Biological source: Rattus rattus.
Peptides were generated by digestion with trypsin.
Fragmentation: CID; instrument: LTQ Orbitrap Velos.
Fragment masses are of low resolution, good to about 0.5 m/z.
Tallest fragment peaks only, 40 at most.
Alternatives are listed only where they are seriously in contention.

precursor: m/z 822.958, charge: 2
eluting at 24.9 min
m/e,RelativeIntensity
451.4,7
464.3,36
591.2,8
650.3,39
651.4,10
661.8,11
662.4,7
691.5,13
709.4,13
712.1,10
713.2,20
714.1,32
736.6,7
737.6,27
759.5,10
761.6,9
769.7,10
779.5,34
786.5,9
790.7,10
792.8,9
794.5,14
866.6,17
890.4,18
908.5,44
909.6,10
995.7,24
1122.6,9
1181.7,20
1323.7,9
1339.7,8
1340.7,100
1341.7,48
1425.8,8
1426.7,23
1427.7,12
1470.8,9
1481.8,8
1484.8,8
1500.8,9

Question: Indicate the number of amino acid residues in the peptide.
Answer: 9 residues long.

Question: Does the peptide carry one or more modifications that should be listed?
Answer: Yes, the peptide bears an iTRAQ 8-plex tag on the N-terminus and an iTRAQ 8-plex tag on K1.

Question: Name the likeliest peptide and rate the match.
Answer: [+304.2054]-K[+304.2054]EEGEAFAR (prob. 98%)

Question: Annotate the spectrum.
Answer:
y4 464.3
y6 +GE 650.3
y7 +E 779.5
y8 +E 908.5
b1 +[+304.2054]-K[+304.2054] 737.6
b2 +E 866.6
b3 +E 995.7
b5 +GE 1181.7
b8 +AFA 1470.8
y8-H2O 890.4
a1 709.4
y6 iso1 651.4
y8 iso1 909.6

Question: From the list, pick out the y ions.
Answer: y4, y6, y7 and y8.

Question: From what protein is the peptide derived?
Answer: Ras-related protein Rab-2A (Rab2a, P05712, Rattus norvegicus), residues 131 to 139; number of other genes with the same peptide: 1.

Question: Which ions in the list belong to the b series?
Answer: b1, b2, b3, b5 and b8.